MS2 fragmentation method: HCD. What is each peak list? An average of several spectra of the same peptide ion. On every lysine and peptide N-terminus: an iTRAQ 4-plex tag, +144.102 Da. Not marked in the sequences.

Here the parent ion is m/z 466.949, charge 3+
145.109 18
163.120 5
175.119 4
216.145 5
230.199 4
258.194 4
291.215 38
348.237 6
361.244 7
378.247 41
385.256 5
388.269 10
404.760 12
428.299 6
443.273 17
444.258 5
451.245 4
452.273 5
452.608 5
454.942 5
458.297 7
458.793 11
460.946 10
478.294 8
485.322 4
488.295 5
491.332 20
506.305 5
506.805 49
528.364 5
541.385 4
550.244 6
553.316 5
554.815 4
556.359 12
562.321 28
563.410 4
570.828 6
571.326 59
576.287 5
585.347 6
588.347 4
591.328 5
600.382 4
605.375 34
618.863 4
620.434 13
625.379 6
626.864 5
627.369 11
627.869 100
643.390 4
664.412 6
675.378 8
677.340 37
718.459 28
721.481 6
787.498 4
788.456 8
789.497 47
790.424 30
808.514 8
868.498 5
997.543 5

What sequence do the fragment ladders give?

Precursor m/z 466.949, charge 3+, neutral mass 1397.825 Da.

Reading from the C-terminal end, the y series starts at water plus a proton (19.018):
y1 291.215: +272.197 = K(+144.10)
y2 563.410: +272.195 = K(+144.10)
y3 620.434: +57.024 = G
y4 721.481: +101.047 = T
y5 808.514: +87.033 = S
Difference between MH+ and the last y ion: 590.32 = a gap, not read here

From a start of one proton (1.007), the b ions read from the N-terminal end:
b1 258.194: +257.187 = L/I with the terminal +144.10
b ion 444.258: +186.064 = a mass that would fit W, or A + D, or E + G
b ion 591.328: +147.070 = F

Putting the steps together: L[186.064]FSTGKK. This is not a full sequence. I and L are not distinguished.

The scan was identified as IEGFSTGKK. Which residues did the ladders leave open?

Gap 186.064 -> EG (186.064)
Peptide mass: 1397.824 Da (calculated).

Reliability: 0.99
Identified fragments: 291.215 is y1 | 563.410 is y2 | 620.434 is y3 | 721.481 is y4 | 361.244 is y4++ | 808.514 is y5 | 404.760 is y5++ | 478.294 is y6++ | 506.805 is y7++ | 571.326 is y8++ | 258.194 is b1 | 444.258 is b3 | 591.328 is b4 | 554.815 is b8++ | 562.321 is y8-H2O++ | 230.199 is a1 | 460.946 is parent-H2O+++ | 145.109 is cleaved tag